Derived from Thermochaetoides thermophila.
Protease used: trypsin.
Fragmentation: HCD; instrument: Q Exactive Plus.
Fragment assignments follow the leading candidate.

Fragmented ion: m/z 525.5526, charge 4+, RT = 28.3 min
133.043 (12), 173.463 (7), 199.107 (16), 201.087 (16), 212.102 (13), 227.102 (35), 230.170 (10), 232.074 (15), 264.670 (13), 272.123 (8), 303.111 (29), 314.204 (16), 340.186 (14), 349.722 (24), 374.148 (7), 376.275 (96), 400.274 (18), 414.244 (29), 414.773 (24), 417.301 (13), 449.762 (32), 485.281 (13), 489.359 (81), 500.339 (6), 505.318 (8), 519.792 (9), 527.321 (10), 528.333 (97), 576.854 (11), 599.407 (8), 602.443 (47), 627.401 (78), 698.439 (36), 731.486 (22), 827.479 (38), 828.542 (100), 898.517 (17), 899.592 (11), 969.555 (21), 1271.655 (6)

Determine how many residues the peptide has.
16 residues.

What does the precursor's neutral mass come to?
That works out to 2098.181 Da: (m/z − 1.00728) × 4.

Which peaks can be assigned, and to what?
y1 +K(+229.16) (376.275), y2 +L (489.359), y3 +L (602.443), y4 +E (731.486), y5 +P (828.542), y5++ (414.773), b2 +(+229.16)-GL (400.274), b3 +Q (528.333), b4 +V (627.401), b5 +A (698.439), b6 +E (827.479), b7 +A (898.517), b8 +A (969.555), b11 +C(+57.02)AA (1271.655), a3 (500.339), a4 (599.407), PE-CO internal (199.107), AE internal (201.087), PE internal (227.102), AC(+57.02) internal (232.074), AEA internal (272.123), AAC(+57.02) internal (303.111), PEL internal (340.186), AAC(+57.02)A internal (374.148), imm C(cam) (133.043), whole tag (230.170)

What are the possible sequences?
#1 (+229.16)-GLQVAEAAC(+57.02)AAPELLK(+229.16) - 99%

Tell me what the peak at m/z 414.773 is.
The ion y5++ accounts for m/z 414.773: the last 5 residues (PELLK), charge 2+.

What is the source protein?
methylmalonate-semialdehyde dehydrogenase (CoA acylating) (CTHT_0053600, G0SBH5, Chaetomium thermophilum), residues 195 to 210.

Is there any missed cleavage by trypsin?
Zero.

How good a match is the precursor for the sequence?
Referenced to the computed m/z of 525.5538, the error is -2.3 ppm.